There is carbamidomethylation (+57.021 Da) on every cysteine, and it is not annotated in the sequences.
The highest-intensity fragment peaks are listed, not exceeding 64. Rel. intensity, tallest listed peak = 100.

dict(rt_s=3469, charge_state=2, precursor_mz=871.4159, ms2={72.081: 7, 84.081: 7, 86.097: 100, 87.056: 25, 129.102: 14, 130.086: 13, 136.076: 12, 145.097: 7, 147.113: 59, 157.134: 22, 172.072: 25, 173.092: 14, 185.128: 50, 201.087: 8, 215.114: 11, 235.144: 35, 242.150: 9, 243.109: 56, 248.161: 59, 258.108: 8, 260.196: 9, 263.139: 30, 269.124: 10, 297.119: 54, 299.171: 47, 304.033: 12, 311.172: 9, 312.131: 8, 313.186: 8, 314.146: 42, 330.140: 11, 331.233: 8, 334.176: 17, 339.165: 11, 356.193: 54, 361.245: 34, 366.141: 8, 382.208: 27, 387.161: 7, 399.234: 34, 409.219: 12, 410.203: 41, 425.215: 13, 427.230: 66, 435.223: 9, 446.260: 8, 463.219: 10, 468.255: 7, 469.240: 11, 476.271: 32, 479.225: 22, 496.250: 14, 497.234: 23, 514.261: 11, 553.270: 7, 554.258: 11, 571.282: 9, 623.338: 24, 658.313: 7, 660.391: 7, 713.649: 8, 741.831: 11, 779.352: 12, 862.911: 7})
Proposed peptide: IANGASGSSGSTEFDLTK 99%
Elemental formula: C72H116N20O30; Calculated monoisotopic mass: 1740.8166 Da; Share of listed intensity explained: 68%; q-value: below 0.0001; Source protein: Large subunit ribosomal protein L3 (CNAG_01884, J9VXE8); Position in protein: 286-303; Order not shown by the fragments: I1-A2, S9-E13
Marked peaks:
147.113,y1 +K
248.161,y2 +T
361.245,y3 +L
476.271,y4 +D
623.338,y5 +F
779.352,y16^2
185.128,b2 +IA
299.171,b3 +N
356.193,b4 +G
427.230,b5 +A
514.261,b6 +S
571.282,b7 +G
658.313,b8 +S
129.102,y1-H2O
130.086,y1-NH3
339.165,b4-NH3
409.219,b5-H2O
410.203,b5-NH3
496.250,b6-H2O
497.234,b6-NH3
553.270,b7-H2O
554.258,b7-NH3
157.134,a2
399.234,a5
172.072,NG internal
243.109,ANG internal
314.146,ANGA internal
330.140,NGAS internal
84.081,immonium K-NH3
86.097,immonium L/I
87.056,immonium N

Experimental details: The biological source of the sample is Cryptococcus neoformans VNI. Recorded for this sample: strain: clinical isolate 2807 (VNI); material: cytoplasmic protein extract of yeast cells; medium: minimal medium. The digestion used trypsin. Recorded on Q Exactive HF.